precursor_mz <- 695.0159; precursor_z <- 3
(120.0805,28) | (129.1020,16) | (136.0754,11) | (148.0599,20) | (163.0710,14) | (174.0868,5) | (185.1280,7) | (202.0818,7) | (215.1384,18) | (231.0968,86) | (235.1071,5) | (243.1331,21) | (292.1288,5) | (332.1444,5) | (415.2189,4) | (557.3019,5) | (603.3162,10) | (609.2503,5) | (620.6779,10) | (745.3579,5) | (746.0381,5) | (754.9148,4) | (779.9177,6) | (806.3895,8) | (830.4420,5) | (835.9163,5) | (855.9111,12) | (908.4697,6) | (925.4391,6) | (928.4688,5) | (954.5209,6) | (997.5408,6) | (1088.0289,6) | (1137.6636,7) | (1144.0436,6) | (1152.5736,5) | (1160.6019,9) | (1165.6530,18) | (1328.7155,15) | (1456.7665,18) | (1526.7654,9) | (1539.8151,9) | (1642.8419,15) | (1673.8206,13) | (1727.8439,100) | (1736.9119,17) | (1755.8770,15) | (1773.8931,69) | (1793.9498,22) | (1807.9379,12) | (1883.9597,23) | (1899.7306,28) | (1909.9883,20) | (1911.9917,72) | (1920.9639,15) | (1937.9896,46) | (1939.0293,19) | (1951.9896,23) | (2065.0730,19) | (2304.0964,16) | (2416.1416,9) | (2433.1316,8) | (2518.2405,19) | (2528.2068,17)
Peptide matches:
1) ISSHVKAIDTIYQTTDFSG - good, 90%
PTMs: none
Formula: C92H143N23O32
Calculated monoisotopic mass: 2082.0269 Da
Precursor mass error: -0.5 ppm
Matched intensity: 22%
Bond coverage: 5 of 18
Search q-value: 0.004
Organism: Bos taurus
Precursor neutral mass: 2082.026 Da
Stretches of unproven order: I1-I11, T14-D16, S18-G19
Peak annotations: imm. F at 120.0805, imm. Y at 136.0754, y2 at 163.0710, y3-H2O at 292.1288, y6-H2O at 609.2503, a11 at 1137.6636, b11 at 1165.6530, b12 at 1328.7155, b13 at 1456.7665, b14-H2O at 1539.8151, b16-H2O at 1755.8770, b16 at 1773.8931, b17 at 1920.9639
Likely co-fragmented peptide: NSFDSKFVYQQRGLGPIE (3+, m/z 695.69): y1 at 148.0599, b2 at 202.0818, y4 at 415.2189, b8 at 925.4391, y9 at 997.5408, y10 at 1160.6019, b15 at 1727.8439, y16 at 1883.9597, b17 at 1937.9896

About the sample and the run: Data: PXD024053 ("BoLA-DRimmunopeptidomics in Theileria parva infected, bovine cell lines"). The sample was taken from Bos taurus. Keep in mind that nobody digested this sample with a protease before measuring it.